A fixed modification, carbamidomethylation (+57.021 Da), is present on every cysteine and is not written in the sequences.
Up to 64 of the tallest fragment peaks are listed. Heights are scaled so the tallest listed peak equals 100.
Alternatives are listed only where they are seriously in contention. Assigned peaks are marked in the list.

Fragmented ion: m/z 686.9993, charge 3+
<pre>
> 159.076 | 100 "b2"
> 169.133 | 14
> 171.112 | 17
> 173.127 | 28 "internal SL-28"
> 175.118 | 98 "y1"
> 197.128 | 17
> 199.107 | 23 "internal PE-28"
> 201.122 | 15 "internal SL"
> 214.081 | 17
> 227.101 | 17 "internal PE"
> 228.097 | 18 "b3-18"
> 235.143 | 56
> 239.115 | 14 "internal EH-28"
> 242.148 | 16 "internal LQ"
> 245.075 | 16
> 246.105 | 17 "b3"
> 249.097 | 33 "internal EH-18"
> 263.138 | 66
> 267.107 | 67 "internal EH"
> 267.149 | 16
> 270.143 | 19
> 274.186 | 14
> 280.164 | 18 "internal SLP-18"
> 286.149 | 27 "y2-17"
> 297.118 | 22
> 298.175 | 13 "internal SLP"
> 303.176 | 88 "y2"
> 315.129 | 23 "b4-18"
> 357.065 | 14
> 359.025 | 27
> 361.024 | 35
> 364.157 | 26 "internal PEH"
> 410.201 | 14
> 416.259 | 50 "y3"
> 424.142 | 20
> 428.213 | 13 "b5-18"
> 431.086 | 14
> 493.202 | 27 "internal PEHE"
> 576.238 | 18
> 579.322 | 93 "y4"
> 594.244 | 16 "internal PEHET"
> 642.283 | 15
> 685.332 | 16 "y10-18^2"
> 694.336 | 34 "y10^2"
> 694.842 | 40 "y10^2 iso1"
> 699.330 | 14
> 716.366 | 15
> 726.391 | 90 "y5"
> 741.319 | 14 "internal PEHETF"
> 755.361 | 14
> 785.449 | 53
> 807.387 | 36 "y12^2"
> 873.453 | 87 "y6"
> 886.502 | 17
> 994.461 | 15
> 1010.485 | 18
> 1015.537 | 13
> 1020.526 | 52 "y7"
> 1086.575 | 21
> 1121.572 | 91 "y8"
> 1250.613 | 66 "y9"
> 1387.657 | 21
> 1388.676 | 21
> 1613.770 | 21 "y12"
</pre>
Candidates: {"TGSSLPEHETFFFYLQR": "near certain, 99%"}
Mods: none
Precursor error: -4.2 ppm
Intensity explained: 68%
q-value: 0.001
Specificity: one end was not made by the enzyme

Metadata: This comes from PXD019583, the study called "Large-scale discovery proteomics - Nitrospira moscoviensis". Species of origin: Nitrospira moscoviensis. Sample conditions: run type: fraction series; strain: M-1; genome: NZ_CP011801.1; material: cells; medium: NOB mineral salts medium with nitrite; setting: membrane bioreactor, steady state; extract: soluble protein fraction, high pH reversed-phase fractionated; fraction: high pH fraction 6. Digested with trypsin. Data were collected on Q Exactive.